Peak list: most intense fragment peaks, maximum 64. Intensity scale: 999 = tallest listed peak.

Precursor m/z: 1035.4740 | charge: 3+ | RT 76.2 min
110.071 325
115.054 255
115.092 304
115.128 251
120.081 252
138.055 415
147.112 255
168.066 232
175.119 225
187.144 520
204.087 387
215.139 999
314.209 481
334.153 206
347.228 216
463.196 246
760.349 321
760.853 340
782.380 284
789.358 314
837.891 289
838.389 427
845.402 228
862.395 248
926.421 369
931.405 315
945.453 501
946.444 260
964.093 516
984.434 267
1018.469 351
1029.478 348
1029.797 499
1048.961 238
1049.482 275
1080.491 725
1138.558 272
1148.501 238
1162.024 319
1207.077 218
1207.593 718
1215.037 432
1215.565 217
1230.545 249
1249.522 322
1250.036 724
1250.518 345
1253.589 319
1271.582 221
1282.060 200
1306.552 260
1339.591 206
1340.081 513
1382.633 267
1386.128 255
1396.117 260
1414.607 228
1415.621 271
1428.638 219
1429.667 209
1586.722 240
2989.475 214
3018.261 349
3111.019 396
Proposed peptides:
#1 TLVLDCHYPEDEIGHEDEAESDIFSIK | 99%
Precursor mass error: +1.1 ppm
Observed mass: 3103.400 Da
Order not shown by the fragments: T1-L2, L4-D5, P9-E12, I13-G14, E18-E20, S21-D22, I23-F24, S25-I26
Interpreted peaks:
110.071 325 immonium H
115.054 255 unknown
115.092 304 unknown
115.128 251 unknown
120.081 252 immonium F
138.055 415 unknown
147.112 255 y1
168.066 232 unknown
175.119 225 unknown
187.144 520 a2
204.087 387 unknown
215.139 999 b2
314.209 481 b3
334.153 206 unknown
347.228 216 y3
463.196 246 unknown
760.349 321 y13^2
760.853 340 y13^2 13C
782.380 284 b7
789.358 314 unknown
837.891 289 unknown
838.389 427 unknown
845.402 228 y15^2
862.395 248 unknown
926.421 369 b16^2
931.405 315 unknown
945.453 501 b8
946.444 260 unknown
964.093 516 y25^3
984.434 267 unknown
1018.469 351 unknown
1029.478 348 precursor-H2O^3
1029.797 499 precursor-NH3^3
1048.961 238 unknown
1049.482 275 unknown
1080.491 725 y19^2
1138.558 272 y10
1148.501 238 b20^2
1162.024 319 y20^2
1207.077 218 unknown
1207.593 718 unknown
1215.037 432 unknown
1215.565 217 unknown
1230.545 249 y21^2
1249.522 322 b22^2
1250.036 724 unknown
1250.518 345 unknown
1253.589 319 y11
1271.582 221 unknown
1282.060 200 y22^2
1306.552 260 unknown
1339.591 206 unknown
1340.081 513 unknown
1382.633 267 y12
1386.128 255 unknown
1396.117 260 y24^2
1414.607 228 unknown
1415.621 271 b12
1428.638 219 unknown
1429.667 209 unknown
1586.722 240 unknown
2989.475 214 unknown
3018.261 349 unknown
3111.019 396 unknown

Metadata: The sample was obtained from Mus musculus. Sample details: material: primary myoblasts; genotype: floxed control (Tnf flox); time: 2 days differentiation; extract: cytoplasmic protein fraction. Enzymatic digestion was performed using trypsin. Spectra were recorded on Orbitrap Exploris 480 using HCD fragmentation.